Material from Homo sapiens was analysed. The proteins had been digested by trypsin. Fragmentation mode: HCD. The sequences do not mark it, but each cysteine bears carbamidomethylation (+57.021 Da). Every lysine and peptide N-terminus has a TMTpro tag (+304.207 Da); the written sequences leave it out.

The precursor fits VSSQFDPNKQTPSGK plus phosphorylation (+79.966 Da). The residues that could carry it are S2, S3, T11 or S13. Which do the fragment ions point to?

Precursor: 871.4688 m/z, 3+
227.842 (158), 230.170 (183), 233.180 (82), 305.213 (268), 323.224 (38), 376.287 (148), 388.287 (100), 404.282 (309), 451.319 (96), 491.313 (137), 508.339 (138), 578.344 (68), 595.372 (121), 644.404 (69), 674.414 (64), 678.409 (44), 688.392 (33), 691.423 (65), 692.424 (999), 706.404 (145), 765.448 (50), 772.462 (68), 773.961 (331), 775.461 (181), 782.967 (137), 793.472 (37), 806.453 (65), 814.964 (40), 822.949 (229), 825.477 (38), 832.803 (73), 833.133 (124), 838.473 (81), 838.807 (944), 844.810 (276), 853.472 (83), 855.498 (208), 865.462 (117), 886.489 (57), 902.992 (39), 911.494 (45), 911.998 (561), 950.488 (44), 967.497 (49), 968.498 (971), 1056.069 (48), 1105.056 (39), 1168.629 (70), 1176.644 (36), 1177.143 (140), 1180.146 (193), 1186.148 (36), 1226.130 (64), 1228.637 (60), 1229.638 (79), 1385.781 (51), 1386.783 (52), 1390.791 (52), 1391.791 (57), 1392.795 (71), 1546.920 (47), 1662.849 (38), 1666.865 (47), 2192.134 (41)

The signal assigned to y3 at 595.372 and y4 at 692.424 is compatible with T11 and not with S13. The site that agrees with b4 at 706.404, y9^2+ at 822.949 and b6 at 968.498 is T11 and not S3. b4 at 706.404, y9^2+ at 822.949 and b6 at 968.498: consistent with T11, not with S2. The modification is assigned to T11: VSSQFDPNKQT(ph)PSGK.

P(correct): 0.99
Matched peaks: y4 = 692.42, b6 = 968.50, precursor-98^3+ = 838.81, b11-98^2+ = 912.00, y9-98^2+ = 773.96, b1 = 404.28, intact tag = 305.21, y9^2+ = 822.95, y5-98 = 775.46, a1 = 376.29, b4 = 706.40, y2 = 508.34, b2 = 491.31, y3 = 595.37, precursor-18^3+ = 865.46, y1 = 451.32, b5 = 853.47, int. PNK = 644.40, b3 = 578.34, int. PNKQ = 772.46, b9^2+ = 806.45, y4-18 = 674.41, y14-98^2+ = 1056.07, y9-98 = 1546.92, b6-18 = 950.49, a4 = 678.41, y14^2+ = 1105.06, a5 = 825.48, b4-18 = 688.39